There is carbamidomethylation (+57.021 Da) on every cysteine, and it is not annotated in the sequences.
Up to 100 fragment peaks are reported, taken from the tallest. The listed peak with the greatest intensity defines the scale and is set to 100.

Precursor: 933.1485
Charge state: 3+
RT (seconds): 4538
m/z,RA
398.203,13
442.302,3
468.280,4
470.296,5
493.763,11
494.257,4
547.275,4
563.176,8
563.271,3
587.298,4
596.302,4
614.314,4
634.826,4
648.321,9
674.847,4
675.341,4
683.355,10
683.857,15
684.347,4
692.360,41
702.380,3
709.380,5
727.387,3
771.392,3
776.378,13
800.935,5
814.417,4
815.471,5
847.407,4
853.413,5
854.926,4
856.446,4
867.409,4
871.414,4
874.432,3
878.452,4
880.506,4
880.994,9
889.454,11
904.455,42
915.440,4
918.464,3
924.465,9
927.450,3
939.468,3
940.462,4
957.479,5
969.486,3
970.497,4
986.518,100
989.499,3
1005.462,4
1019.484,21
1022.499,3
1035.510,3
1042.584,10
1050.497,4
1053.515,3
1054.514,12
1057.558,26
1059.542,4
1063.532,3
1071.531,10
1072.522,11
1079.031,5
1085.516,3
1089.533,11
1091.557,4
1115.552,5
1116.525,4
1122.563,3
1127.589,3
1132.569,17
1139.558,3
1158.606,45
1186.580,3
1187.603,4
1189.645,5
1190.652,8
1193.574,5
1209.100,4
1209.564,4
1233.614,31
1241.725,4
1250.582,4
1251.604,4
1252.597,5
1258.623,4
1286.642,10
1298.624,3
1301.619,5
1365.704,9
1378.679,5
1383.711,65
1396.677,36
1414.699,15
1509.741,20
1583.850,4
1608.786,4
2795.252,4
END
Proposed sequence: SLSLSGSIETNPDIPQTAPLQTWWR, secure, 99%
Modifications: none | Molecular formula: C125H193N33O40 | Bond coverage: 12 of 24 | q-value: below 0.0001 | Organism: Phaeodactylum tricornutum
Assigned peaks: {"547.275": "y3", "648.321": "y4", "776.378": "y5", "889.454": "y6", "986.518": "y7", "493.763": "y7++", "1057.558": "y8", "1158.606": "y9", "1286.642": "y10", "1383.711": "y11", "692.360": "y11++", "1089.533": "b11", "1186.580": "b12", "1301.619": "b13", "1414.699": "b14", "969.486": "y7-NH3", "634.826": "y10-H2O++", "1365.704": "y11-H2O", "683.355": "y11-H2O++", "614.314": "b7-H2O", "727.387": "b8-H2O", "856.446": "b9-H2O", "957.479": "b10-H2O", "1071.531": "b11-H2O", "1072.522": "b11-NH3", "1396.677": "b14-H2O", "927.450": "precursor-NH3+++", "398.203": "int PQTA", "683.857": "y11-H2O++ 13C", "970.497": "y7-NH3 13C"}

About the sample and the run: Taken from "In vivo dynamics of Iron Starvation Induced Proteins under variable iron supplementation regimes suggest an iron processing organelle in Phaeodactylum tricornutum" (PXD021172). In terms of species, the sample is from Phaeodactylum tricornutum. Conditions of this sample: material: cells. The protease here was trypsin. Spectrometer: Q Exactive Plus.